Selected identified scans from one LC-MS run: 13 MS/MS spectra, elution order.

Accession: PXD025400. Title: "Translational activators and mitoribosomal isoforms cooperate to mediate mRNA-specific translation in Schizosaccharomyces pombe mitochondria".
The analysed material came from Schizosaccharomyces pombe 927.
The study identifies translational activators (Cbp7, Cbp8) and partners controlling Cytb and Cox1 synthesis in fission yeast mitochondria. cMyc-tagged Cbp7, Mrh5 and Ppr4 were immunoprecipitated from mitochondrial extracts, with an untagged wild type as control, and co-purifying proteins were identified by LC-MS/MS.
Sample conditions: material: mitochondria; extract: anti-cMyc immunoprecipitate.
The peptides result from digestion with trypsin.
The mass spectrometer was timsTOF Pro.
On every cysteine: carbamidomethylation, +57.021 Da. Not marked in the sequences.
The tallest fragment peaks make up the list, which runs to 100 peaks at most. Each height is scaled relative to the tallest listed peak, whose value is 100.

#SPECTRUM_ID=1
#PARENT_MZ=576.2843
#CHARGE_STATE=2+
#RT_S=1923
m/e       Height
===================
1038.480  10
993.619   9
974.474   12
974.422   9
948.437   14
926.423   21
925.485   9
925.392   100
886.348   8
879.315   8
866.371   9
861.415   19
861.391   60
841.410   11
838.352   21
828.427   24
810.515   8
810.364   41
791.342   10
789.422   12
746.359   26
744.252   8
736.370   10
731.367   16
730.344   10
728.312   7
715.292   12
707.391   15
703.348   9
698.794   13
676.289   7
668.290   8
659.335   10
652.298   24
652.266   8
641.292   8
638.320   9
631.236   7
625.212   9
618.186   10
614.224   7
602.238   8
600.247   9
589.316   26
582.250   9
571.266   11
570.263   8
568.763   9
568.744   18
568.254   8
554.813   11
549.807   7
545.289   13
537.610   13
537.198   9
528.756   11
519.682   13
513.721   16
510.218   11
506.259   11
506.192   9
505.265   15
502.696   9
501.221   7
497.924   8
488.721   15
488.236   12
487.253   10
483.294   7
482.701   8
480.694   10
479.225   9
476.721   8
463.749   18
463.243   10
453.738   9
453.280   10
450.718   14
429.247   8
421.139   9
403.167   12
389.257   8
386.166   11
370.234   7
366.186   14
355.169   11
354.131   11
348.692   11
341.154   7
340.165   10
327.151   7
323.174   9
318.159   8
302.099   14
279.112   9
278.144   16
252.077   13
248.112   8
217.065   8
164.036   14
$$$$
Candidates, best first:
1. LIDSAM[+15.9949]QTEK - 0.99
PTMs: oxidation on M6
Calculated monoisotopic mass: 1150.5540 Da
Mass error: +0.0 ppm
Backbone bonds with an ion: 5 of 9
Protein match: Oxysterol-binding protein homolog C2F12.05c (SPBC2F12.05c, O14340)
Protein positions: 424-433
Residues whose order the peaks leave open: S4-A5, Q7-K10
Ion assignments:
505.27 y4
652.30 y5
810.36 y7
925.39 y8
1038.48 y9
487.25 y4-H2O
488.24 y4-NH3
659.34 y6-CH4SO
861.39 y8-CH4SO
974.47 y9-CH4SO

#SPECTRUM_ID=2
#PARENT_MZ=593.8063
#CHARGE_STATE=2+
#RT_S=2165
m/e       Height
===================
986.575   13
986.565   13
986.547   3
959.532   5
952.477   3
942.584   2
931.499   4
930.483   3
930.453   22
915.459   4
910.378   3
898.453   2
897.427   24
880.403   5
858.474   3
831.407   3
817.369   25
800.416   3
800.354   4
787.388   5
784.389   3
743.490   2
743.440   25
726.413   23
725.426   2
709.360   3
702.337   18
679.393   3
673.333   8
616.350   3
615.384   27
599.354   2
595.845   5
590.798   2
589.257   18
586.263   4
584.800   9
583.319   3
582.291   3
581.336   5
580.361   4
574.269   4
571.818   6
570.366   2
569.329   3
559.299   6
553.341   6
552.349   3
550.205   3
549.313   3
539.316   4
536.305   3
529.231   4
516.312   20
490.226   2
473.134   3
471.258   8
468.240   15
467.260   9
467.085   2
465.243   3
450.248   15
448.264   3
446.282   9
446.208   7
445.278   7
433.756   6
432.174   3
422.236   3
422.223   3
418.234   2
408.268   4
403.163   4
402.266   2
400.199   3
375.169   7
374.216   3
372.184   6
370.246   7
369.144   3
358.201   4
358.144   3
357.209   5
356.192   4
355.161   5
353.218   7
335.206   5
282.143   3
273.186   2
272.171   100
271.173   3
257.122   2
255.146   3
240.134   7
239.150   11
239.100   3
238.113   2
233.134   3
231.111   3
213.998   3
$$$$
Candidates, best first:
1. QKIDISDDPR - 0.99
PTMs: none
Calculated monoisotopic mass: 1185.5990 Da
Mass error: -0.8 ppm
Backbone bonds with an ion: 6 of 9
Protein match: Ribosome-associated molecular chaperone sks2 (sks2, Q10284)
Protein positions: 251-260
Residues whose order the peaks leave open: Q1-K2, S6-D7, P9-R10
Ion assignments:
272.17 y2
589.26 y5
702.34 y6
817.37 y7
930.45 y8
370.25 b3
800.42 b7
255.15 y2-NH3
239.15 b2-H2O
240.13 b2-NH3
353.22 b3-NH3
467.26 b4-H2O
468.24 b4-NH3
581.34 b5-NH3
897.43 b8-H2O
584.80 precursor-H2O^2+

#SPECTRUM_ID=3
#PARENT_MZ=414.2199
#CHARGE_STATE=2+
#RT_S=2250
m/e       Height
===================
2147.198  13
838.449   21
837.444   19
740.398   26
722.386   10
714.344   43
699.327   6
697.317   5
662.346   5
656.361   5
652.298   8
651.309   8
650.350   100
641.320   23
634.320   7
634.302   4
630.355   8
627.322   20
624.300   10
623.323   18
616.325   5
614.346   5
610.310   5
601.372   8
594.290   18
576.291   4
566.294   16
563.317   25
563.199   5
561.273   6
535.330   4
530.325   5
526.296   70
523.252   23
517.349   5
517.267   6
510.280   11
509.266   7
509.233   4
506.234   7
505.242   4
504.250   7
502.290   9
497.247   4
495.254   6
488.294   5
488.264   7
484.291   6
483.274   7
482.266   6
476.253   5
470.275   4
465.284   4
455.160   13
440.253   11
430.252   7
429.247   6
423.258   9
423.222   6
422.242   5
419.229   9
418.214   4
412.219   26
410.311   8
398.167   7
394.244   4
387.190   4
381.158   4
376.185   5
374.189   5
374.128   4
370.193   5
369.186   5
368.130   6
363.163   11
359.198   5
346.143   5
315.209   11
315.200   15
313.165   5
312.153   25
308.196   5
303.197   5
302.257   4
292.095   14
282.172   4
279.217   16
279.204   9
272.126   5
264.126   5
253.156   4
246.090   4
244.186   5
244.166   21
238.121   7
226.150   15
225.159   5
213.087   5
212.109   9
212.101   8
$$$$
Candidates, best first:
1. ISGM[+15.9949]YLK - 0.90
PTMs: oxidation on M4
Calculated monoisotopic mass: 826.4259 Da
Mass error: -0.8 ppm
Backbone bonds with an ion: 3 of 6
Protein match: CBP3-like protein (cbp3, Q9USK6)
Protein positions: 192-198
Residues whose order the peaks leave open: G3-M4, Y5-K7
Ion assignments:
423.26 y3
627.32 y5
714.34 y6
563.32 y5-CH4SO
650.35 y6-CH4SO
697.32 y6-NH3

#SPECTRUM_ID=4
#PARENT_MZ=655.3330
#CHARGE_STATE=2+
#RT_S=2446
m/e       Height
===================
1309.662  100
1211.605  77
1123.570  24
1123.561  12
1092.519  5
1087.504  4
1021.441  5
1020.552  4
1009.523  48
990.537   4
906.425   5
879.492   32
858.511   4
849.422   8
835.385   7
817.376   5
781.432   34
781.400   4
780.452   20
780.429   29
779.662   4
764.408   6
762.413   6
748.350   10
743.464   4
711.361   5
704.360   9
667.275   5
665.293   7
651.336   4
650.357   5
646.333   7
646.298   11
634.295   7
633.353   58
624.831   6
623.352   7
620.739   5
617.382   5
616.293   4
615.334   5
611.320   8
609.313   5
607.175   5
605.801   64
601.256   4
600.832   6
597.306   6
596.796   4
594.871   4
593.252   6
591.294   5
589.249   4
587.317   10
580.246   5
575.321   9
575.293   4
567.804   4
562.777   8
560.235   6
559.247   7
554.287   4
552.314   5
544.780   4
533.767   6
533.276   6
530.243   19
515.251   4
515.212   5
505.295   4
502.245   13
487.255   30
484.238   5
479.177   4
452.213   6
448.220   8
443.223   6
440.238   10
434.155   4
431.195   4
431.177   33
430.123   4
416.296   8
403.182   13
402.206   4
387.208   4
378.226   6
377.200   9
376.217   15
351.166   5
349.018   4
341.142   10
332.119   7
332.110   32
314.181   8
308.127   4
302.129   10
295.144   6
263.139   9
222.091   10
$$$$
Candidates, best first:
1. VSDEVFKEAGTK - 0.99
PTMs: none
Calculated monoisotopic mass: 1308.6561 Da
Mass error: -3.6 ppm
Backbone bonds with an ion: 7 of 11
Protein match: ATP synthase subunit gamma, mitochondrial (atp3, O74754)
Protein positions: 78-89
Residues whose order the peaks leave open: K7-E8, A9-K12
Ion assignments:
376.22 y4
633.35 y6
780.43 y7
879.49 y8
1123.56 y10
605.80 y11^2+
302.13 b3
431.18 b4
530.24 b5
487.26 y5-H2O
615.33 y6-H2O
762.41 y7-H2O
990.54 y9-H2O
596.80 y11-H2O^2+
403.18 a4
646.33 precursor-H2O^2+
1309.66 precursor
332.11 internal-SDE

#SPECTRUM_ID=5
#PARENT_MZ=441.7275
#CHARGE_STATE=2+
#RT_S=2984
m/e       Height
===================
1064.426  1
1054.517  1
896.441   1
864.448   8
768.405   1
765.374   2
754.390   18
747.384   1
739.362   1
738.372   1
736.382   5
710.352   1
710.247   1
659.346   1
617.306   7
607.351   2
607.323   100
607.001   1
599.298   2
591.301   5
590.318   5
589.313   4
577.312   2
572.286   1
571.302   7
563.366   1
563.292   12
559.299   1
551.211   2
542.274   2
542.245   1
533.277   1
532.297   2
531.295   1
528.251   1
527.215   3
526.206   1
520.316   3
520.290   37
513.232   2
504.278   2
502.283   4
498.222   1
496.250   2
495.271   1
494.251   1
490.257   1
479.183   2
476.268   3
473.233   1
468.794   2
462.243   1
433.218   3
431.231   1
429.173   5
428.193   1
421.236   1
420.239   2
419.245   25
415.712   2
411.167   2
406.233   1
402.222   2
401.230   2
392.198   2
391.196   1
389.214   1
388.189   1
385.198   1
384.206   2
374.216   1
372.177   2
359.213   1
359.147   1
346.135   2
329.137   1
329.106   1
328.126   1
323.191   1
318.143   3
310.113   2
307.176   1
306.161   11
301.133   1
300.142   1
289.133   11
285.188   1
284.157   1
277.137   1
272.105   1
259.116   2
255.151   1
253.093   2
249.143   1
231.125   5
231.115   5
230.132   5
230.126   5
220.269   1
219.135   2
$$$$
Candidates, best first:
1. QFSTLMR - 0.99
PTMs: none
Calculated monoisotopic mass: 881.4429 Da
Mass error: -2.8 ppm
Backbone bonds with an ion: 5 of 6
Protein match: ATP synthase subunit 5, mitochondrial (atp5, O74479)
Protein positions: 130-136
Residues whose order the peaks leave open: M6-R7
Ion assignments:
306.16 y2
419.25 y3
520.29 y4
607.32 y5
754.39 y6
289.13 y2-NH3
401.23 y3-H2O
402.22 y3-NH3
502.28 y4-H2O
589.31 y5-H2O
736.38 y6-H2O
346.14 b3-NH3
433.22 precursor-NH3^2+

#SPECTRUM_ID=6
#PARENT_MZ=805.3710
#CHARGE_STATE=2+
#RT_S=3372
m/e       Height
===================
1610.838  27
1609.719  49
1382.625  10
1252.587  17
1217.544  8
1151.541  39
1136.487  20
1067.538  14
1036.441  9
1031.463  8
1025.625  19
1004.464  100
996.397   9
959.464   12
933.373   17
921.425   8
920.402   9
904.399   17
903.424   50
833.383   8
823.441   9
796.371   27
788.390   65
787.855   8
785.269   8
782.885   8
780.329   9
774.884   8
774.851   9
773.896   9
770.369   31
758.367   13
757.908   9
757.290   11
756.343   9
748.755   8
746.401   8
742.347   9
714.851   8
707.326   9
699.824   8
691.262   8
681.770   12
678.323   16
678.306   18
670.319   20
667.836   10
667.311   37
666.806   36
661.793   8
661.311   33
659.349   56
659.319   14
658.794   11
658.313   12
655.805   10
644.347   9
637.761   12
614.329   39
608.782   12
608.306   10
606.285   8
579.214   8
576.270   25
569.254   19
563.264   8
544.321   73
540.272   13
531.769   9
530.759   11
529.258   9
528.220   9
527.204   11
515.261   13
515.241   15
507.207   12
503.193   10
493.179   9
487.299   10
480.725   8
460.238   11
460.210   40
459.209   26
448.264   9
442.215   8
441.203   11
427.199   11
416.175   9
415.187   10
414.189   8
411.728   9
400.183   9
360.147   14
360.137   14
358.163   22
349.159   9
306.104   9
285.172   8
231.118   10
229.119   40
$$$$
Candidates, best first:
1. VEETFTDEDGQALR - 0.99
PTMs: none
Calculated monoisotopic mass: 1608.7267 Da
Mass error: +0.4 ppm
Backbone bonds with an ion: 9 of 13
Protein match: Cell wall alpha-1,3-glucan synthase ags1 (ags1, Q9USK8)
Protein positions: 1863-1876
Residues whose order the peaks leave open: V1-E2, Q11-R14
Ion assignments:
487.30 y4
544.32 y5
659.35 y6
788.39 y7
903.42 y8
1004.46 y9
1151.54 y10
576.27 y10^2+
1252.59 y11
229.12 b2
358.16 b3
459.21 b4
606.29 b5
707.33 b6
770.37 y7-H2O
441.20 b4-H2O
933.37 b8-H2O
796.37 precursor-H2O^2+
507.21 internal-EETF

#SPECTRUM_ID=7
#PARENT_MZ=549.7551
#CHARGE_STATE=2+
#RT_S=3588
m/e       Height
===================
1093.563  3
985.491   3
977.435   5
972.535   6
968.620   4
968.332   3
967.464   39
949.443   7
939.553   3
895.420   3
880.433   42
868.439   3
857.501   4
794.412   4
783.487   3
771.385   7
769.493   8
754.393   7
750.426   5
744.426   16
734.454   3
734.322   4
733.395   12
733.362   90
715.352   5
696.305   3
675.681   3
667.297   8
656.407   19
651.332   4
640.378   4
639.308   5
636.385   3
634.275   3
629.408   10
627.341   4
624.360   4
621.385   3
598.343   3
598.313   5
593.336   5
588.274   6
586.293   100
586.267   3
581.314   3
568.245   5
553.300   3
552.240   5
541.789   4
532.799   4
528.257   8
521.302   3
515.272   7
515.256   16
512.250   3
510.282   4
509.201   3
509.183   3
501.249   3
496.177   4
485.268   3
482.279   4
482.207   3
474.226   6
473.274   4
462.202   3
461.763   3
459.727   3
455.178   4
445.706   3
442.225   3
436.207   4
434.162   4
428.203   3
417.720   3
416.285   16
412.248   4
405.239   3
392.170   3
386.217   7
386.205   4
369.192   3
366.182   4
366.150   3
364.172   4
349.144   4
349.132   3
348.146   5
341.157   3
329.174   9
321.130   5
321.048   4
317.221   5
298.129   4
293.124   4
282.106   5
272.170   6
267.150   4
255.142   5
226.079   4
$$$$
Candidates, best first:
1. MSFFAENPR - 0.99
PTMs: none
Calculated monoisotopic mass: 1097.4964 Da
Mass error: -0.7 ppm
Backbone bonds with an ion: 7 of 8
Protein match: Phosphatidate cytidylyltransferase, mitochondrial (tam41, O74339)
Protein positions: 237-245
Residues whose order the peaks leave open: P8-R9
Ion assignments:
272.17 y2
386.22 y3
515.26 y4
586.29 y5
733.36 y6
880.43 y7
967.46 y8
366.15 b3
255.14 y2-NH3
369.19 y3-NH3
715.35 y6-H2O
949.44 y8-H2O
366.18 internal-FFA

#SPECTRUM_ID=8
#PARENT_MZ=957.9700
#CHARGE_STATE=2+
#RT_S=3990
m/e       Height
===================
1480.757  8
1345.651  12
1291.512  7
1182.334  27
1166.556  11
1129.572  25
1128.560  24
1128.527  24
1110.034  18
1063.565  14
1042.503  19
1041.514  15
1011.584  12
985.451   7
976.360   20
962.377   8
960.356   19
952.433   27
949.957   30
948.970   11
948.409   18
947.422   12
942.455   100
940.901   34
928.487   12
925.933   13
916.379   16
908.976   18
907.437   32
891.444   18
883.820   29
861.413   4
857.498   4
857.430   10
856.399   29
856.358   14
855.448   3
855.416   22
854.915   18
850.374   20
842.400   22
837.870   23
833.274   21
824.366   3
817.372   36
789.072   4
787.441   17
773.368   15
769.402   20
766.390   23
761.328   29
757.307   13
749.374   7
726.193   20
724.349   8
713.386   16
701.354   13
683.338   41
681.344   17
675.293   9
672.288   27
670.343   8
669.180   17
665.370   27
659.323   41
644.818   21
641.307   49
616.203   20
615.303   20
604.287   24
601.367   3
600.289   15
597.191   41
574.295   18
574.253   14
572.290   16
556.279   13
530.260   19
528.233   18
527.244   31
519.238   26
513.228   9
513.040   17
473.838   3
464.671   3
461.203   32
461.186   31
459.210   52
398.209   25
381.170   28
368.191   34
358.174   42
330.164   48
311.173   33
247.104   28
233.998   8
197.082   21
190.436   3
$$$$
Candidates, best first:
1. SLEEISQSVSPVEEEPR - 0.99
PTMs: none
Calculated monoisotopic mass: 1913.9218 Da
Mass error: +1.9 ppm
Backbone bonds with an ion: 9 of 16
Protein match: Probable choline-phosphate cytidylyltransferase (SPCC1827.02c, O74975)
Protein positions: 62-78
Residues whose order the peaks leave open: S1-E3, P11-E13, E14-R17
Ion assignments:
530.26 y4
855.42 y7
942.46 y8
1041.51 y9
1128.56 y10
330.16 b3
459.21 b4
572.29 b5
659.32 b6
513.23 y4-NH3
641.31 b6-H2O
856.40 b8-H2O
1042.50 b10-H2O
948.97 precursor-H2O^2+
1129.57 y10 M+1

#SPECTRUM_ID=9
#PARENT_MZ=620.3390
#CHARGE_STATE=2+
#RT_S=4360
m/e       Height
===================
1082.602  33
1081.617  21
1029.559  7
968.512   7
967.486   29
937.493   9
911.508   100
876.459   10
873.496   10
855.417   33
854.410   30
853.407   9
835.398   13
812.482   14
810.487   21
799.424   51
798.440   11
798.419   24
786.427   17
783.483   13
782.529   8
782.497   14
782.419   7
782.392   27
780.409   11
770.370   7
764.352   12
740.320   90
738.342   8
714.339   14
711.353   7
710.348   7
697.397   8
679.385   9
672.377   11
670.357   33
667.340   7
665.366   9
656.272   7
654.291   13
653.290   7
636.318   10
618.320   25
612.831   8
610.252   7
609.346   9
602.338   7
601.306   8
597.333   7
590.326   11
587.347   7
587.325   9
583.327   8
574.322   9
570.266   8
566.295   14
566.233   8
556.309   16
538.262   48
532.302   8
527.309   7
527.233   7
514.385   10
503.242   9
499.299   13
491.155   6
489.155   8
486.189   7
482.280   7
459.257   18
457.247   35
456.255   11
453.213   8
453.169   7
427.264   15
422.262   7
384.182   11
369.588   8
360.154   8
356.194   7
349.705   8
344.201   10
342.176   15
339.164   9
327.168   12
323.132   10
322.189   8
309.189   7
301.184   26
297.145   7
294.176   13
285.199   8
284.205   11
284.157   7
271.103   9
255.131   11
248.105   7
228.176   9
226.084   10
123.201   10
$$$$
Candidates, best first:
1. SAGILQNVYFK - 0.99
PTMs: none
Calculated monoisotopic mass: 1238.6659 Da
Mass error: -2.0 ppm
Backbone bonds with an ion: 7 of 10
Protein match: Chromatin structure-remodeling complex subunit rsc9 (rsc9, Q9P7W8)
Protein positions: 92-102
Residues whose order the peaks leave open: S1-A2, G3-I4, F10-K11
Ion assignments:
294.18 y2
457.25 y3
556.31 y4
670.36 y5
798.42 y6
911.51 y7
456.26 y7^2+
1081.62 y9
327.17 y5-NH3^2+
667.34 b7-NH3
Likely interfering peptide: TGLILSDTDFR (2+), giving y2 322.19, y4 538.26, y5 653.29, y6 740.32, y7 853.41

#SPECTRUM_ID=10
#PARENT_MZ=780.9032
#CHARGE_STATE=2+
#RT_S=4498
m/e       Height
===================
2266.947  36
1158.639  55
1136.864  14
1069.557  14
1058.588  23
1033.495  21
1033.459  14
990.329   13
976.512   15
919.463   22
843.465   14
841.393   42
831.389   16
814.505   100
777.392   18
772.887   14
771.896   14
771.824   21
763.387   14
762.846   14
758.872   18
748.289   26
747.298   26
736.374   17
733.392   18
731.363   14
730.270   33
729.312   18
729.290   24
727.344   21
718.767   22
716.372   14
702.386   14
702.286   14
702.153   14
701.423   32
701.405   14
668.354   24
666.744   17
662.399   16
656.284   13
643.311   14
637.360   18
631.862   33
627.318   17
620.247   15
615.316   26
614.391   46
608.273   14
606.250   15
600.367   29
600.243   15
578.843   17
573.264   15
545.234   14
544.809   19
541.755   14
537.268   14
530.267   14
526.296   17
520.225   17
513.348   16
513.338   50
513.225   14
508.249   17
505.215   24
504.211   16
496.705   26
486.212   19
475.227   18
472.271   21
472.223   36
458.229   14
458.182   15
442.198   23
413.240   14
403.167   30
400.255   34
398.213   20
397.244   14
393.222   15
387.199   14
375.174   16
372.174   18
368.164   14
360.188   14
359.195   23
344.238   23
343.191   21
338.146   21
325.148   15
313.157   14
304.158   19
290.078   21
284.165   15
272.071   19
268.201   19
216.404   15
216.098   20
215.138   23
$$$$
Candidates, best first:
1. ECITNELSTLGKPV - 0.99
PTMs: only the fixed ones
Calculated monoisotopic mass: 1559.7865 Da
Mass error: +3.4 ppm
Backbone bonds with an ion: 11 of 13
Protein match: Uncharacterized protein C1778.05c (SPBC1778.05c, Q9Y7J2)
Protein positions: 147-160
Residues whose order the peaks leave open: G11-K12, P13-V14
Ion assignments:
215.14 y2
400.26 y4
513.34 y5
614.39 y6
701.42 y7
814.51 y8
472.27 y9^2+
1158.64 y11
716.37 y13^2+
290.08 b2
403.17 b3
504.21 b4
747.30 b6
272.07 b2-H2O
600.24 b5-H2O
729.29 b6-H2O
730.27 b6-NH3
375.17 a3
771.90 precursor-H2O^2+
359.20 internal-STLG

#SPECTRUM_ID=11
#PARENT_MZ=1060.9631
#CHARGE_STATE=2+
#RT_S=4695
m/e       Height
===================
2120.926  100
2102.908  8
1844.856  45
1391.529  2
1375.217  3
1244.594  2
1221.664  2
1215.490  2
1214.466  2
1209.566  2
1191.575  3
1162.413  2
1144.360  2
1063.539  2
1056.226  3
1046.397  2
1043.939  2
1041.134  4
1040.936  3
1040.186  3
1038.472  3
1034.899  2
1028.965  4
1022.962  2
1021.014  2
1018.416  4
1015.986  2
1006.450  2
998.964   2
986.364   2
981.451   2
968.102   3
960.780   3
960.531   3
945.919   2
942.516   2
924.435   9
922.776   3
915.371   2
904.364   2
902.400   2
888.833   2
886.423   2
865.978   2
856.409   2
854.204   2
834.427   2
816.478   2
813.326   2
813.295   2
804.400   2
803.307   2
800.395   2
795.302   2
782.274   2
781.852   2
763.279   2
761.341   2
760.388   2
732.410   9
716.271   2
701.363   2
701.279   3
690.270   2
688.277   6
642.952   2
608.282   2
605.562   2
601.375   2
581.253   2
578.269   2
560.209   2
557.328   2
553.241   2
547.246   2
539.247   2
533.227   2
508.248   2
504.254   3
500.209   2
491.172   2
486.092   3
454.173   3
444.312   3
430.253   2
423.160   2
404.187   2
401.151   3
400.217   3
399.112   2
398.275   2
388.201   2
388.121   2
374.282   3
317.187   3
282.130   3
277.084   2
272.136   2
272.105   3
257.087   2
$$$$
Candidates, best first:
1. M[+15.9949]EPWQDQDDDICQALIK - 0.99
PTMs: oxidation on M1
Calculated monoisotopic mass: 2119.9191 Da
Mass error: -3.5 ppm
Backbone bonds with an ion: 8 of 16
Protein match: Inclusion body clearance protein IML2 (SPBC83.16c, O94699)
Protein positions: 451-467
Residues whose order the peaks leave open: M1-E2, P3-W4, Q7-D8, D10-I11, C12-Q13, A14-K17
Ion assignments:
444.31 y4
732.41 y6
960.53 y8
1844.86 y15
277.08 b2
560.21 b4
688.28 b5
803.31 b6
1046.40 b8
942.52 y8-H2O
1028.97 precursor-CH4SO^2+
2120.93 precursor

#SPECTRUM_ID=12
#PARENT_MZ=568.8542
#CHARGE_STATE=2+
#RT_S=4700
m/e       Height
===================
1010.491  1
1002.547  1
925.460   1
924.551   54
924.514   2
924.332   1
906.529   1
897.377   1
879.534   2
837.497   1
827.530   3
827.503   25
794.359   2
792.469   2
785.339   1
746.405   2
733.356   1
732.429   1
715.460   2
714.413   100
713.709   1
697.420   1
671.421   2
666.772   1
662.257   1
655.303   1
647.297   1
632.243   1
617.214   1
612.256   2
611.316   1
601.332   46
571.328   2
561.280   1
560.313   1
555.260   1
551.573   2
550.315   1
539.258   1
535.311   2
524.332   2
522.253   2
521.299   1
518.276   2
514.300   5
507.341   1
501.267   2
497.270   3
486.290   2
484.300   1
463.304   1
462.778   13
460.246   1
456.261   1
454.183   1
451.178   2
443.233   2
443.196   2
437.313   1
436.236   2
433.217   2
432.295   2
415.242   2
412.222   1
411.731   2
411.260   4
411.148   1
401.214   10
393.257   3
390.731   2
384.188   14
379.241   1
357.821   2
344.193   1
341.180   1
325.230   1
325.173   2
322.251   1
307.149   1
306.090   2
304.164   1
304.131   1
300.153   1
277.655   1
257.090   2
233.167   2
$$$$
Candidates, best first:
1. VLPIISIPER - 0.99
PTMs: none
Calculated monoisotopic mass: 1135.6965 Da
Mass error: -2.3 ppm
Backbone bonds with an ion: 7 of 9
Protein match: NADP-specific glutamate dehydrogenase (gdh1, P78804)
Protein positions: 35-44
Residues whose order the peaks leave open: V1-L2, E9-R10
Ion assignments:
304.16 y2
401.21 y3
514.30 y4
601.33 y5
714.41 y6
827.50 y7
924.55 y8
462.78 y8^2+
384.19 y3-NH3
497.27 y4-NH3
906.53 y8-H2O
411.26 internal-PIIS
437.31 internal-LPII

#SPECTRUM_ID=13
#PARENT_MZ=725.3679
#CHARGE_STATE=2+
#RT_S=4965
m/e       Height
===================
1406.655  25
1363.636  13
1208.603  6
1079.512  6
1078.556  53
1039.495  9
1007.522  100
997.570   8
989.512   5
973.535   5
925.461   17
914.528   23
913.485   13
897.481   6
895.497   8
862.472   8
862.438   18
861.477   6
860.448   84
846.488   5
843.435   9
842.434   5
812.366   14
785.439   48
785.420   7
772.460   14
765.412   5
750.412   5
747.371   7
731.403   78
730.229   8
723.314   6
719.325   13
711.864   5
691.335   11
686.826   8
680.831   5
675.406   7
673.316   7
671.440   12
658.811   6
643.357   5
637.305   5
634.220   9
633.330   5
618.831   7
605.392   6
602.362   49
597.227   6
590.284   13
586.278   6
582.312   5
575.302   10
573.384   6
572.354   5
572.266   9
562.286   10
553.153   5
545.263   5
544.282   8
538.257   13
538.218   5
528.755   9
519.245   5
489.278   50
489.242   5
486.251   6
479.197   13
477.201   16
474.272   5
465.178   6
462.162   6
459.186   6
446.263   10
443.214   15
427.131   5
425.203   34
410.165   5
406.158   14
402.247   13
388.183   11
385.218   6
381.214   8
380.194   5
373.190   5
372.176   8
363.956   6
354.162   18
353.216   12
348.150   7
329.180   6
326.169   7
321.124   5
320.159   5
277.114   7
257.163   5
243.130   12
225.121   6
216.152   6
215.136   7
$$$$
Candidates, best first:
1. ELEAFEEISNLR - 0.99
PTMs: none
Calculated monoisotopic mass: 1448.7147 Da
Mass error: +4.5 ppm
Backbone bonds with an ion: 8 of 11
Protein match: Uncharacterized protein C21C3.14c (SPBC21C3.14c, Q9P7L0)
Protein positions: 359-370
Residues whose order the peaks leave open: E1-L2, N10-R12
Ion assignments:
402.25 y3
489.28 y4
602.36 y5
731.40 y6
860.45 y7
1007.52 y8
1078.56 y9
243.13 b2
372.18 b3
443.21 b4
590.28 b5
719.33 b6
385.22 y3-NH3
842.43 y7-H2O
989.51 y8-H2O
225.12 b2-H2O
354.16 b3-H2O
425.20 b4-H2O
572.27 b5-H2O
215.14 a2
562.29 a5
691.34 a6
406.16 internal-FEE
477.20 internal-EAFE
519.25 internal-FEEI